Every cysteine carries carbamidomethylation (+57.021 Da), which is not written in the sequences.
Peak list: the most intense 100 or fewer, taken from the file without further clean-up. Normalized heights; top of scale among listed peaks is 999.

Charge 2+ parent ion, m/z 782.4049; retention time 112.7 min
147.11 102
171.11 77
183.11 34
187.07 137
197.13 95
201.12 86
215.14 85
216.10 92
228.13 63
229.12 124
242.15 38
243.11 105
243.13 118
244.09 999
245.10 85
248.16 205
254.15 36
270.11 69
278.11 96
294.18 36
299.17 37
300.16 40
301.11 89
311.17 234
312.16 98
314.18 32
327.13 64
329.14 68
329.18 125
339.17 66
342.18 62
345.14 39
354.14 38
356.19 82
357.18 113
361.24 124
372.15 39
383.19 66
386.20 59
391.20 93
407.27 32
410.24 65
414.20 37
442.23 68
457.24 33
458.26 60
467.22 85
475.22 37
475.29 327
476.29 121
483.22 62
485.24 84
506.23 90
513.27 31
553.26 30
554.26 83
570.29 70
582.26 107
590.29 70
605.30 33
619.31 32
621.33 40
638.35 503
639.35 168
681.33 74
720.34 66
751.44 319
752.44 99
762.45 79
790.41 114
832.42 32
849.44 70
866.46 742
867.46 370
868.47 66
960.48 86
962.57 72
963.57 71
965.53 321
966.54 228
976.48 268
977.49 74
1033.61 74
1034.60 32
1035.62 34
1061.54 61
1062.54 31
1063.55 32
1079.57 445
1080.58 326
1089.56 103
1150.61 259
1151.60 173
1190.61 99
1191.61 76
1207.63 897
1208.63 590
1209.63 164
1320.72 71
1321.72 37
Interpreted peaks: 147.11 y1 +K; 248.16 y2 +T; 361.24 y3 +L; 475.29 y4 +N; 638.35 y5 +Y; 751.44 y6 +I; 866.46 y7 +D; 965.53 y8 +V; 1079.57 y9 +N; 1150.61 y10 +A; 1207.63 y11 +G; 1320.72 y12 +L; 244.09 b3 +GGE; 357.18 b4 +L; 414.20 b5 +G; 485.24 b6 +A; 458.26 y4-17; 621.33 y5-17; 849.44 y7-17; 1190.61 y11-17; 339.17 b4-18; 467.22 b6-18; 582.26 b7-17; 216.10 a3; 329.18 a4; 386.20 a5; 457.24 a6; 171.11 internal-LG; 187.07 internal-GE; 197.13 internal-LT-18; 215.14 internal-LT; 228.13 internal-NL; 242.15 internal-LGA; 243.11 internal-GAN; 243.13 internal-EL; 278.11 internal-YN; 300.16 internal-GEL; 329.14 internal-NVD; 342.18 internal-GANV; 356.19 internal-LGAN; 391.20 internal-IYN; 442.23 internal-NVDI; 506.23 internal-DIYN; 245.10 b3+i; 476.29 y4+i; 639.35 y5+i; 752.44 y6+i; 867.46 y7+i; 868.47 y7+2i; 966.54 y8+i; 1080.58 y9+i; 1151.60 y10+i; 1191.61 y11-17+i; 1208.63 y11+i; 1209.63 y11+2i; 1321.72 y12+i
Putative peptide: GGELGANVDIYNLTK (high, 99%)
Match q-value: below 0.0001 | Organism: Bdellovibrio bacteriovorus | Measured neutral mass: 1562.795 Da | Order not fixed by the main ion series: G1-E3
Apparently also in the isolation window: VETAQASLGQGLIFK (2+), giving 229.12 b2; 294.18 y2; 407.27 y3; 762.45 y7; 962.57 y9; 1033.61 y10

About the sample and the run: Conditions of this sample: organism: Bdellovibrio bacteriovorus; material: cells; extract: whole cell extract; method: Q Exactive, HCD, 120 min gradient. Digested with trypsin. Fragmentation was done with HCD.